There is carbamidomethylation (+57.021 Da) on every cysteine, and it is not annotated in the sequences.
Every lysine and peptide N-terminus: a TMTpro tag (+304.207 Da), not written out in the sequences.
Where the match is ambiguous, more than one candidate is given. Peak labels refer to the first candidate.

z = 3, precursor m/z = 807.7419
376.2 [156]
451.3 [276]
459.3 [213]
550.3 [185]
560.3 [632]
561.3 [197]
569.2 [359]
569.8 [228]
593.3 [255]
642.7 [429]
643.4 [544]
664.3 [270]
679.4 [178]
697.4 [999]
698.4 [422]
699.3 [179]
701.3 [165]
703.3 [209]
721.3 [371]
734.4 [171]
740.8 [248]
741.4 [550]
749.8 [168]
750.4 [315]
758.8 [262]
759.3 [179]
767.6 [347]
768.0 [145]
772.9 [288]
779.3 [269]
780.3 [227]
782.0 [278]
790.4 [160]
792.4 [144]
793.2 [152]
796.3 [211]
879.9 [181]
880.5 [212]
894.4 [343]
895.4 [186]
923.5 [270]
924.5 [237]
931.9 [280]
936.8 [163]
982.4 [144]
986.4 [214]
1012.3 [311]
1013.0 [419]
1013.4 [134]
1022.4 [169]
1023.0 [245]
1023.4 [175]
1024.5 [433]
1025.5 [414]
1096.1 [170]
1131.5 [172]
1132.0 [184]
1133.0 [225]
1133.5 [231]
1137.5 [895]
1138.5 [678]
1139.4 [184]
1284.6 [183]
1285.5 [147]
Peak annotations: 459.3 = y4, 560.3 = y5 +T, 697.4 = y6 +H, 923.5 = y8 +LL, 1024.5 = y9 +T, 569.2 = y10^2 +L, 879.9 = y15^2, 1023.4 = y18^2 +GCA, 376.2 = b1 +A, 593.3 = b3 +GC, 664.3 = b4 +A, 779.3 = b5 +D, 894.4 = b6 +D, 1022.4 = b7 +Q, 1284.6 = b9 +DF, 749.8 = b11^2 +LT, 931.9 = b14^2 +LLH, 792.4 = y7-H2O, 740.8 = b11-H2O^2, 642.7 = b9^2 or y11^2, 1137.5 = b8 or y10, 561.3 = y5 isotope, 698.4 = y6 isotope, 895.4 = b6 isotope, 1285.5 = b9 isotope
Proposed peptides:
* AGCADDQDFLTLLHTVQGR (99%)
PTMs: only the fixed ones
Calculated monoisotopic mass: 2420.2079 Da
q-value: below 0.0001
From protein: Siderophore biosynthesis non-ribosomal peptide synthetase modules, Bacillibactin synthetase component F (KY5_4567, A0A291QDQ7)
Location: 303-321
Species: Streptomyces formicae
Observed mass: 2420.204 Da
Order not shown by the fragments: G2-C3, D8-F9, V16-R19

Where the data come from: Species: Streptomyces formicae. Experimental condition: material: whole-cell biomass; medium: SFM agar; time: 5 days growth. Digested with trypsin. The mass spectrometer used was Orbitrap Eclipse, with CID as the fragmentation method. The fragment scans are low resolution (about ±0.5 m/z).